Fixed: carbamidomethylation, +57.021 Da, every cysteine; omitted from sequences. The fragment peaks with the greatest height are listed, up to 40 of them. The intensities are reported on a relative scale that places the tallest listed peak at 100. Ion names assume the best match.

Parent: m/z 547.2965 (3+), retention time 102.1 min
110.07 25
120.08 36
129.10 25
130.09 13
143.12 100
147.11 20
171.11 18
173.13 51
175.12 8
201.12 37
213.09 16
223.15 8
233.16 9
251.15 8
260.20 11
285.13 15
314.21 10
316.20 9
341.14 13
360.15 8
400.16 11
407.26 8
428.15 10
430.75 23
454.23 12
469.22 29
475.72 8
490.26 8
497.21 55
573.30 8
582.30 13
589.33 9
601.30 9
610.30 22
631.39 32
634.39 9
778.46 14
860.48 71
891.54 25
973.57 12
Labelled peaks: 147.11 is y1 +K, 260.20 is y2 +L, 407.26 is y3 +F, 634.39 is y5 +NL, 860.48 is y7 +PE, 430.75 is y7^2, 973.57 is y8 +I, 171.11 is b2 +GL, 129.10 is y1-H2O, 130.09 is y1-NH3, 143.12 is a2, 213.09 is int(PD), 223.15 is int(HI-CO), 251.15 is int(HI), 285.13 is int(FH), 341.14 is int(PEN), 360.15 is int(PDF), 400.16 is int(DFH), 454.23 is int(IPEN), 497.21 is int(PDFH), 601.30 is int(PENLF), 610.30 is int(PDFHI), 110.07 is Imm-H, 120.08 is Imm-F
Rank 1: GLPDFHIPENLFLK (99%)
Modified residues: none; Chemical formula: C79H118N18O20; Precursor mass error: -5.7 ppm; Explained intensity: 66%; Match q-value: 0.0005; Taxon: Homo sapiens; Specificity: one end was not made by the enzyme; Residues the ladder does not order: G1-L2, P3-H6, P8-E9, N10-L11

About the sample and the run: Species in the dataset: Mycobacterium tuberculosis and Homo sapiens. Proteins digested by filter-aided sample preparation (FASP) with trypsin; shotgun LC-MS/MS on an Ultimate 3000 nano-LC coupled to a Q Exactive mass spectrometer, data-dependent acquisition. Experimental condition: extract: FASP tryptic digest. Proteolysis: trypsin. The spectra come from Q Exactive, and fragmentation was by HCD.